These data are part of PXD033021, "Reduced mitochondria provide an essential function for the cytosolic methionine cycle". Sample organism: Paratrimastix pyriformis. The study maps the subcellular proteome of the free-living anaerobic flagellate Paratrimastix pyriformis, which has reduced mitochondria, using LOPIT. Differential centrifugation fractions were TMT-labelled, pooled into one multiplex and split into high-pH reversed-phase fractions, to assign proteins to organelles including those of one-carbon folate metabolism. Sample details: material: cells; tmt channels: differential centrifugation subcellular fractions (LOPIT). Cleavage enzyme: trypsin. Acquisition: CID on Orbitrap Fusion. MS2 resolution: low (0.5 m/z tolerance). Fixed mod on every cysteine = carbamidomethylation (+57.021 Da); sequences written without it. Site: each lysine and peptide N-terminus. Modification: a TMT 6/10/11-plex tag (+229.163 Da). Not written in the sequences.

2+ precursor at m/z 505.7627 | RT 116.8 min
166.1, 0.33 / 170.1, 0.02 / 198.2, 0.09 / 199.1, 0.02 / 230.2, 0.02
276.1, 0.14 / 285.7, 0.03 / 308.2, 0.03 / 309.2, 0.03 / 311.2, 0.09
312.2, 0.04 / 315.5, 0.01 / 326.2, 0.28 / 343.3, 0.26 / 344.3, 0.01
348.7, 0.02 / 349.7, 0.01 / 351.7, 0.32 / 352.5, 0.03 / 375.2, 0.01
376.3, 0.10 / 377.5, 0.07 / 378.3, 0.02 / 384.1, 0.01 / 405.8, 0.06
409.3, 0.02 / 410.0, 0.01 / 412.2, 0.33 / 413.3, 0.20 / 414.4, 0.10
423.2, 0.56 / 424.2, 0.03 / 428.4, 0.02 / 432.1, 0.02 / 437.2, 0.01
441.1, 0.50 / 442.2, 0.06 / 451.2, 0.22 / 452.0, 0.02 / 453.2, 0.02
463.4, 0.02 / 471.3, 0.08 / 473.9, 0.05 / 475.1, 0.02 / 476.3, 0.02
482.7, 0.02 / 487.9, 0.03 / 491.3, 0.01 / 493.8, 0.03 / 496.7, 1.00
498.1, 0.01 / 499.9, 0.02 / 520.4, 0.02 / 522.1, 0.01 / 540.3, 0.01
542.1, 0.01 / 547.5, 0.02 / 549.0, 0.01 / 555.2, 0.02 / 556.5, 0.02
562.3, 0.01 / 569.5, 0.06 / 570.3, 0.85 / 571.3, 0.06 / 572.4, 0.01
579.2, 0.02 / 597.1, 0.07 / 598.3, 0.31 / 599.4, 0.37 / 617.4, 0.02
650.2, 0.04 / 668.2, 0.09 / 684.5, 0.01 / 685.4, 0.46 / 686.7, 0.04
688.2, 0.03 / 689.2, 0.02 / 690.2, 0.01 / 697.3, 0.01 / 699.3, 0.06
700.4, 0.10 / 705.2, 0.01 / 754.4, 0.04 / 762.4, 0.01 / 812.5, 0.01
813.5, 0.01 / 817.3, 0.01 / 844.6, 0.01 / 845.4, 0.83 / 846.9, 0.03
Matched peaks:
  166.1 y1 +F
  326.2 y2 +C
  441.1 y3 +D
  668.2 y6 +AGV
  343.3 b1 +I
  471.3 b3 +AG
  570.3 b4 +V
  685.4 b5 +D
  845.4 b6 +C
  308.2 y2-18
  650.2 y6-18
  496.7 precursor-18^2
  442.2 y3 iso1
  571.3 b4 iso1
Candidate sequences: {"IAGVDCF": "very high, 99%"}
Mods: only the fixed ones
Elemental formula: C42[13C]4H72N9[15N]O13S
Monoisotopic mass: 1009.5106 Da
Precursor error: +0.3 ppm
Cleavages seen: 5 of 6
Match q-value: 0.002
Precursor neutral mass: 1009.511 Da
Peptide ends: one end was not made by the enzyme